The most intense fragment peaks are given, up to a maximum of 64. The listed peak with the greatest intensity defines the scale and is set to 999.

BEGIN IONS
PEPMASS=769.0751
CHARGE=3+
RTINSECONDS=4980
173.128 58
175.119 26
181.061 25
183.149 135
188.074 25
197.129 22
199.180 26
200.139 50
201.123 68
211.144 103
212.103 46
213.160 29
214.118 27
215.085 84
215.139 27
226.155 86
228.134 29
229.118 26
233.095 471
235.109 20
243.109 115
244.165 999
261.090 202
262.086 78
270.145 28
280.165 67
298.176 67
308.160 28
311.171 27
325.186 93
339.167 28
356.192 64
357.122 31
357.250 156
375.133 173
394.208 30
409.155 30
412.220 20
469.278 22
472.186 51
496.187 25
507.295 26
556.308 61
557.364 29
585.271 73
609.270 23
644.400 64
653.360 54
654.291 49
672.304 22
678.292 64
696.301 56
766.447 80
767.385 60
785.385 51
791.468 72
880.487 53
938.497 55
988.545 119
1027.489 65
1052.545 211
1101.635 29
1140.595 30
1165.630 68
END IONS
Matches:
#1 C[+57.0215]VN[+0.9840]PISIGANIINM[+15.9949]FSSIIPK [low]
Precursor neutral mass: 2304.203 Da
Labelled peaks: 173.128 [internal IS-CO], 183.149 [internal PI-CO], 200.139 [internal NI-CO], 201.123 [internal IS], 211.144 [internal PI], 226.155 [y2-H2O], 228.134 [internal NI], 235.109 [internal FS], 243.109 [internal GAN], 244.165 [y2], 262.086 [internal NM[+15.9949]], 280.165 [internal PIS-H2O], 298.176 [internal PIS], 356.192 [internal IGAN], 357.122 [b3-H2O], 357.250 [y3], 375.133 [b3], 409.155 [internal NM[+15.9949]F], 472.186 [b4], 496.187 [internal NM[+15.9949]FS], 557.364 [y5], 585.271 [b5], 644.400 [y6], 654.291 [b6-H2O], 672.304 [b6], 785.385 [b7], 791.468 [y7], 938.497 [y8], 988.545 [y9-CH4SO], 1027.489 [b10], 1052.545 [y9], 1101.635 [y10-CH4SO], 1165.630 [y10]

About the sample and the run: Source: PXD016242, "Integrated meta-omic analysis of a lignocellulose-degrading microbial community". Conditions of this sample: organism: SEM1b microbial consortium (Ruminiclostridium thermocellum, Coprothermobacter proteolyticus, Methanothermobacter thermautotrophicus and others); material: cells from culture; medium: spruce cellulose medium; time: 23 h. enzyme=trypsin. Data were collected with HCD fragmentation on Q Exactive.